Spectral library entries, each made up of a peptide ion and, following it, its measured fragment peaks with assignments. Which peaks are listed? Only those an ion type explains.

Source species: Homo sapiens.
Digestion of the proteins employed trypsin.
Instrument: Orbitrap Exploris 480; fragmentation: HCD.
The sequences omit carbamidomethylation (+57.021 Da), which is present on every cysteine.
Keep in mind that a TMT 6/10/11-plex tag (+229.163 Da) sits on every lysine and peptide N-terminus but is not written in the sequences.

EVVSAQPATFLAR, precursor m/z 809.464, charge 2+
120.081	13	immonium F
175.119	18	y1
230.170	100	intact tag
252.135	7	internal PAT-H2O
270.146	7	internal PAT
331.219	13	a1
359.212	24	b1
430.284	8	a2
458.281	20	b2
506.305	6	y4
557.349	13	b3
644.385	11	b4
775.454	10	y7
843.472	20	b6
974.536	6	y9
1061.568	9	y10
1160.644	11	y11
1259.690	7	b10
Probability correct: 0.99

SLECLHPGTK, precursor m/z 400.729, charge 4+
110.071	100	immonium H
133.043	37	immonium C(cam)
223.155	15	internal LH-CO
230.170	69	intact tag
235.120	10	internal HP
251.151	15	internal LH
289.208	22	a1
317.201	82	b1
375.727	16	y5-H2O 2+
376.277	31	y1
411.180	14	internal CLH
430.286	45	b2
477.325	7	y2
534.346	20	y3
559.328	12	b3
631.397	99	y4
Probability correct: 0.99

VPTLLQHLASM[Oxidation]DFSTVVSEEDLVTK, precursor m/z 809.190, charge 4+
110.071	13	immonium H
120.081	37	immonium F
171.076	4	internal ST-H2O
189.087	8	internal ST
201.123	6	internal TV
217.081	14	internal SE
230.170	21	intact tag
245.077	4	internal ED
301.244	8	a1
329.238	24	b1
376.276	40	y1
461.151	8	internal SEED
477.323	100	y2
509.815	11	b7 2+
566.358	9	b8 2+
566.859	12	b8 2+ iso1
576.392	49	y3
601.877	13	b9 2+
602.378	18	b9 2+ iso1
640.424	8	b4
645.399	4	b10 2+
689.477	13	y4
753.510	7	b5
776.424	24	b12 2+
776.924	45	b12 2+ iso1
804.497	15	y5
849.959	9	b13 2+
881.568	15	b6
933.545	8	y6
934.994	11	b15-H2O 2+
985.026	7	b16-NH3 2+
985.531	9	b16-NH3 2+ iso1
1018.628	6	b7
1019.627	7	b7 iso1
1131.711	5	b8
1132.707	6	b8 iso1
1149.621	5	y8
1150.624	6	y8 iso1
Probability correct: 0.99

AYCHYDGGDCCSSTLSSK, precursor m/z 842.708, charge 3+
110.071	53	immonium H
133.043	14	immonium C(cam)
136.076	19	immonium Y
230.169	41	intact tag
301.210	10	b1
376.277	12	y1
381.182	27	b4 2+
463.309	41	y2
464.271	18	b2
520.228	34	b6 2+
550.338	100	y3
577.250	13	b8 2+
624.301	57	b3
634.764	33	b9 2+
663.425	49	y4
761.359	37	b4
764.476	23	y5
851.503	19	y6
938.533	21	y7
1039.454	16	b6
Probability correct: 0.99